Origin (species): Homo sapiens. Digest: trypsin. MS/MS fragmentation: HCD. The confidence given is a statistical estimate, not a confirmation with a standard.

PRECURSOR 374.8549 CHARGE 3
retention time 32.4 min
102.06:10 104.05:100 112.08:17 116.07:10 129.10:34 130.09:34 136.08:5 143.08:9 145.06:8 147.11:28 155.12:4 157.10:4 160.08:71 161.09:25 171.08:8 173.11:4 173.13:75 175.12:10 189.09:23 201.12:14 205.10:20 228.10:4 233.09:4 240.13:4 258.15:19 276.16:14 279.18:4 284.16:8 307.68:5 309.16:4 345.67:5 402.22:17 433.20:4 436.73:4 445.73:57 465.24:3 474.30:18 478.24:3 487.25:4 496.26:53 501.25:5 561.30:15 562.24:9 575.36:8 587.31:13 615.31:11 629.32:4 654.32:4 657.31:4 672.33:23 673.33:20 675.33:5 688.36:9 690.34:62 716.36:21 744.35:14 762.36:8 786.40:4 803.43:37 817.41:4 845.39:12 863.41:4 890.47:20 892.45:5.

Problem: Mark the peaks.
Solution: imm. E 102.06, imm. M 104.05, y1-18 129.10, y1-17 130.09, y1 147.11, int(TS-28) 161.09, int(TS-18) 171.08, int(SI-28) 173.13, int(TS) 189.09, int(SI) 201.12, a2 205.10, b2 233.09, y2-18 258.15, y2 276.16, y5^2+ 345.67, y6^2+ 402.22, b4 433.20, y7-18^2+ 436.73, y7^2+ 445.73, y8-18^2+ 487.25, y8^2+ 496.26, y4 561.30, b5 562.24, y5-18 672.33, y5-17 673.33, y5 690.34, y6-17 786.40, y6 803.43, y7 890.47

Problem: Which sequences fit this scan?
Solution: {"MTSIEREEK": 0.99}

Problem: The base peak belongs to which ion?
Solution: mz=104.05; ion=imm. M; description=the immonium ion of methionine

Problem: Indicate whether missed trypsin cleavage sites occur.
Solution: The chain stayed uncut after R6, which makes 1.

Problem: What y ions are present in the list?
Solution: y1, y2, y4, y5, y6, y7 and y8.

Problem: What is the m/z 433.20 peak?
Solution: The peak at m/z 433.20 is assigned to b4, which represents the first 4 residues (MTSI), charge 1+.